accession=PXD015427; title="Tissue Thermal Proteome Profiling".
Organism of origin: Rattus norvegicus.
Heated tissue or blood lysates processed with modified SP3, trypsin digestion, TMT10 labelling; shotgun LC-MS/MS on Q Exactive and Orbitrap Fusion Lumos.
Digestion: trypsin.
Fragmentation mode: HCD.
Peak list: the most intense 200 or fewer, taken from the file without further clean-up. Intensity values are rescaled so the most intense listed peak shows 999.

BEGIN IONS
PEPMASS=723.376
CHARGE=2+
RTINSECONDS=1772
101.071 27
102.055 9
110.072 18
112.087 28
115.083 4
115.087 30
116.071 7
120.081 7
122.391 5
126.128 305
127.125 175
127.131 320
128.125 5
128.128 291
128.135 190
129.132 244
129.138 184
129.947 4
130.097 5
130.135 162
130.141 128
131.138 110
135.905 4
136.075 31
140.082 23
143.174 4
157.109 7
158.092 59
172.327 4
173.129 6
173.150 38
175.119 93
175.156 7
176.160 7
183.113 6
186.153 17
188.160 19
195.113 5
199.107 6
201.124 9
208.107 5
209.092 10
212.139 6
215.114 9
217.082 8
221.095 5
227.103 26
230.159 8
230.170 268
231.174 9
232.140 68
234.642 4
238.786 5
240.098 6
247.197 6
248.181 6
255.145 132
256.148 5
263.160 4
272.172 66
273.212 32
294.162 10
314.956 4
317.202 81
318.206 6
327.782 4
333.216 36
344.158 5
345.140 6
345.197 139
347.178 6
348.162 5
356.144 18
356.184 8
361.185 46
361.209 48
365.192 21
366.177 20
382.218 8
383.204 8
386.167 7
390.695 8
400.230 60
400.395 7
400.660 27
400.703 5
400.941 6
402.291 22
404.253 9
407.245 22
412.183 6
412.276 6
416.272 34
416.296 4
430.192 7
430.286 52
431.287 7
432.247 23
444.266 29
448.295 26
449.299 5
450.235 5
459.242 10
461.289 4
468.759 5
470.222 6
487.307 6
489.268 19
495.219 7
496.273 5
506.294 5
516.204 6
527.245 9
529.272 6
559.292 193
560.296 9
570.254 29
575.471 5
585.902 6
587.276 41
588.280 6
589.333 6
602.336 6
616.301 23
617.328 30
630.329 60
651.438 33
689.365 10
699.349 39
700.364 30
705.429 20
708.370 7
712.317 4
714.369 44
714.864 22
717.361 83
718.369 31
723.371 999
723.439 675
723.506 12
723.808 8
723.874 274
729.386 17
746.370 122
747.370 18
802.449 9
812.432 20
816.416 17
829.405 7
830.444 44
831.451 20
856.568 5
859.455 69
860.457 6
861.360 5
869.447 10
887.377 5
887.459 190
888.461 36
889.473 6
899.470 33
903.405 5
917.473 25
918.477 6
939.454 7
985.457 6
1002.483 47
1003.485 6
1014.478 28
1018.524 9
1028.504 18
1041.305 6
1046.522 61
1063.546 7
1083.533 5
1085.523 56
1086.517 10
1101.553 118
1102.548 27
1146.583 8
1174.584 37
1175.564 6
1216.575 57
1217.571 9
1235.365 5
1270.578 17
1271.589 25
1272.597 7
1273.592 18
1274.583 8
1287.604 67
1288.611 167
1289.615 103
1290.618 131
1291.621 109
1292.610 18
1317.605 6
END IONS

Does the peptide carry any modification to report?
Yes. What should be reported: a TMT 6/10/11-plex tag on the N-terminus.

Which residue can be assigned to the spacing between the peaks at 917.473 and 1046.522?
They sit 129.049 apart, and that matches glutamate (E) (residue mass 129.043).

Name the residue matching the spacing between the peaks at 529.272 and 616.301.
They sit 87.029 apart, and that matches serine (S) (residue mass 87.032).

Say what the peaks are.
175.12,y1+
272.17,y2+
400.23,y3+
529.27,y4+
616.30,y5+
729.39,y6+
816.42,y7+
887.46,y8+
1002.48,y9+
1101.55,y10+
345.20,b1+
444.27,b2+
559.29,b3+
630.33,b4+
717.36,b5+
830.44,b6+
917.47,b7+
1046.52,b8+
1174.58,b9+
157.11,y1-H2O+
158.09,y1-NH3+
255.15,y2-NH3+
382.22,y3-H2O+
383.20,y3-NH3+
869.45,y8-H2O+
985.46,y9-NH3+
1083.53,y10-H2O+
699.35,b5-H2O+
812.43,b6-H2O+
899.47,b7-H2O+
1028.50,b8-H2O+
317.20,a1+
416.27,a2+
602.34,a4+
689.37,a5+
802.45,a6+
1018.52,a8+
1146.58,a9+
714.37,precursor-H2O++
723.37,precursor++
173.13,int. SL-CO
183.11,int. SL-H2O
201.12,int. SL
217.08,int. SE
345.14,int. SEQ
101.07,imm(Q)
102.06,imm(E)
112.09,imm(R-NH3)
230.17,whole tag
126.13,reporter ion
127.13,reporter ion
127.13,reporter ion
128.13,reporter ion
128.13,reporter ion
128.14,reporter ion
129.13,reporter ion
129.14,reporter ion
130.14,reporter ion
130.14,reporter ion
131.14,reporter ion
231.17,whole tag isotope
256.15,y2-NH3+ isotope
318.21,a1+ isotope
560.30,b3+ isotope
714.86,precursor-H2O++ isotope
718.37,b5+ isotope
831.45,b6+ isotope
888.46,y8+ isotope
918.48,b7+ isotope
1003.49,y9+ isotope
1102.55,y10+ isotope

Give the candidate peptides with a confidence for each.
[+229.1629]-DVDASLSEQPR
Assignment confidence: 99%
Lower-ranked matches: none close

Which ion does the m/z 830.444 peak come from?
Ion: b6+. m/z: 830.444. Corresponds to the first 6 residues (DVDASL), charge 1+.

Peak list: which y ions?
y1, y2, y3, y4, y5, y6, y7, y8, y9 and y10.

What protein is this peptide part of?
Signal peptide peptidase-like 2B (Sppl2b, Q5PQL3), residues 516 to 526 (other genes whose proteins hold it: 1).

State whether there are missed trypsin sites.
No, none.